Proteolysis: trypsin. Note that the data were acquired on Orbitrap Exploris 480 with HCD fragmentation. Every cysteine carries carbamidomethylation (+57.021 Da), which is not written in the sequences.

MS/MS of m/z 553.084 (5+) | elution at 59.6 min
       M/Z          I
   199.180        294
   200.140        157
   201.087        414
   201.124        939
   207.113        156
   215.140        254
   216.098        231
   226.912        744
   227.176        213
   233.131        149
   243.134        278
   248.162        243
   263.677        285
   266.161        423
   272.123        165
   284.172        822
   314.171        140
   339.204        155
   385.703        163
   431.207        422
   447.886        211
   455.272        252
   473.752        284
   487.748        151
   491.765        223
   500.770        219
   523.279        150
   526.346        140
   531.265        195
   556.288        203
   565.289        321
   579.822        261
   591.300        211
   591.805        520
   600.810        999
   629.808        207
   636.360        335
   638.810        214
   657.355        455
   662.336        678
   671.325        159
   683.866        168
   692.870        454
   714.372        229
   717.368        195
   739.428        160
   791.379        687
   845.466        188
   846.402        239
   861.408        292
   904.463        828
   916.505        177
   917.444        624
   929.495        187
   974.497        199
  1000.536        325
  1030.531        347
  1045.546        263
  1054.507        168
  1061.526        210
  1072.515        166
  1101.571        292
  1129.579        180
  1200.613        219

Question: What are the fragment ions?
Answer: 284.17 y2 +HK | 739.43 y6 | 929.50 y7 +W(+3.99) | 1000.54 y8 +A | 500.77 y8^2 | 1129.58 y9 +E | 565.29 y9^2 | 1200.61 y10 +A | 600.81 y10^2 | 657.36 y11^2 +I | 692.87 y12^2 +A | 455.27 b4 | 714.37 b6 +VC | 861.41 b7 +M(+15.99) | 431.21 b7^2 | 974.50 b8 +L | 487.75 b8^2 | 1061.53 b9 +S | 531.27 b9^2 | 638.81 b11^2 +NT | 266.16 y2-H2O | 491.77 y8-H2O^2 | 556.29 y9-H2O^2 | 591.81 y10-H2O^2 | 683.87 y12-H2O^2 | 629.81 b11-H2O^2 | 200.14 a2 | 201.09 int AE | 201.12 int LS | 216.10 int NT | 272.12 int AEA | 314.17 int IAE

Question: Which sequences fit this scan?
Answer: VQRAVCM(+15.99)LSNTTAIAEAW(+3.99)ARLDHK
Conf.: very likely, 85%

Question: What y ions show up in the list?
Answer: y2, y6, y7, y8, y9, y10, y11 and y12.

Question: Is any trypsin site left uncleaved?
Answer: n = 2; after R3 and R20.

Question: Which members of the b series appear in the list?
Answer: b4, b6, b7, b8, b9 and b11.

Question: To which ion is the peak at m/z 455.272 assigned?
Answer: You are looking at b4 at m/z 455.272, which corresponds to the first 4 residues (VQRA), charge 1+.